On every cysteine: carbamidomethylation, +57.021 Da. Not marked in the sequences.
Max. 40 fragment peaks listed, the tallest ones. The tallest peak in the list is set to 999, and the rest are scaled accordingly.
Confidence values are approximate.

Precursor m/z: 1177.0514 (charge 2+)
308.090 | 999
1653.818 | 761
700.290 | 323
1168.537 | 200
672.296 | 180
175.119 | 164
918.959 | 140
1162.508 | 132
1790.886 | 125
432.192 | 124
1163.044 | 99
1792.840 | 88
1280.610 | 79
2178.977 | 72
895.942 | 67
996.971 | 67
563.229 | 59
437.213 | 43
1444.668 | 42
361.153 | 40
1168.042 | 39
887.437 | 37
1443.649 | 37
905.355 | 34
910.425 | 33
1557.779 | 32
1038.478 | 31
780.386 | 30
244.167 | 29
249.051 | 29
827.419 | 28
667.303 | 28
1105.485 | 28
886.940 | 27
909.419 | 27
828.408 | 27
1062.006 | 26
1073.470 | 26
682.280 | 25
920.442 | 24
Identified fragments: 175.119 [y1 +R], 437.213 [y3 +FD], 667.303 [y5 +TE], 780.386 [y6 +L], 909.419 [y7 +E], 1038.478 [y8 +E], 1280.610 [y10 +NK], 1443.649 [y11 +Y], 1653.818 [y13 +PL], 827.419 [y13 2+], 1790.886 [y14 +H], 895.942 [y14 2+], 996.971 [y16 2+ +AM], 361.153 [b3 +MTQ], 432.192 [b4 +A], 563.229 [b5 +M], 700.290 [b6 +H], 910.425 [b8 +PL], 1073.470 [b9 +Y], 1444.668 [b12 +NKE], 2178.977 [b18], 886.940 [y14-H2O 2+], 887.437 [y14-NH3 2+], 682.280 [b6-H2O], 672.296 [a6], 1168.042 [prec-H2O 2+], 1168.537 [prec-NH3 2+]
Proposed sequence: MTQAMHPLYNKEELTEFDR [99%]
Modifications: none; Formula: C102H157N27O33S2; Mass error: +0.2 ppm; Intensity explained: 62%; Backbone bonds with an ion: 12 of 18; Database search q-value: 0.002; Cleavage: one end was not made by the enzyme

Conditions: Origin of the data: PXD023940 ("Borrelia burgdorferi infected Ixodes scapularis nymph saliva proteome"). Proteins were cut into peptides with trypsin. These spectra were measured on Q Exactive.